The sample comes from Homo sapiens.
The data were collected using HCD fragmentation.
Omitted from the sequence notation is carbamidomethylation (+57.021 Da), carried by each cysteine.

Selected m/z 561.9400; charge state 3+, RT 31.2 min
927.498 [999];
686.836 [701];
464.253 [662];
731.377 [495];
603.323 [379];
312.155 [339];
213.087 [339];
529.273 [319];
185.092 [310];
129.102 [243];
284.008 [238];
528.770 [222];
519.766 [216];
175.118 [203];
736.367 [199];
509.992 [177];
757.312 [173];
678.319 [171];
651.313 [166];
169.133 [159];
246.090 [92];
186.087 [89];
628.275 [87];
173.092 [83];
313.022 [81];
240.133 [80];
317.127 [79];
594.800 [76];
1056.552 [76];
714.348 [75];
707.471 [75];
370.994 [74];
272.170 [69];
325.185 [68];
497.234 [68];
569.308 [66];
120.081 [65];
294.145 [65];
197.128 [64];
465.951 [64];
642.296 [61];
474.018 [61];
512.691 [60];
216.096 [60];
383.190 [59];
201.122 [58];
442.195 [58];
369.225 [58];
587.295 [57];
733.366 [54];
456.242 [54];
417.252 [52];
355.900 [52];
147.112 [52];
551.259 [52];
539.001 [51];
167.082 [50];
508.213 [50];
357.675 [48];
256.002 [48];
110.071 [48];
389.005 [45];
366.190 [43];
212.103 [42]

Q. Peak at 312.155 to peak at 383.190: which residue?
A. Gap 71.035: alanine (A), residue mass 71.037.

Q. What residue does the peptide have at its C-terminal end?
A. Arginine, symbol R.

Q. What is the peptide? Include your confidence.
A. DPVANMEPVQGENKR - 0.99

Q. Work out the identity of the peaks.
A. 169.133 [int(PV-28)] | 175.118 [y1] | 185.092 [a2] | 186.087 [int(AN)] | 197.128 [int(PV)] | 213.087 [b2] | 246.090 [int(NM)] | 294.145 [b3-18] | 312.155 [b3] | 317.127 [int(ANM)] | 325.185 [int(PVQ)] | 357.675 [y6-17^2+] | 366.190 [y6^2+] | 383.190 [b4] | 417.252 [y3] | 464.253 [y8^2+] | 497.234 [b5] | 519.766 [y9-18^2+] | 528.770 [y9^2+] | 529.273 [y4-17] | 603.323 [y5] | 628.275 [b6] | 651.313 [y11^2+] | 678.319 [y12-17^2+] | 686.836 [y12^2+] | 714.348 [y6-17] | 731.377 [y6] | 736.367 [y13^2+] | 757.312 [b7] | 927.498 [y8] | 1056.552 [y9]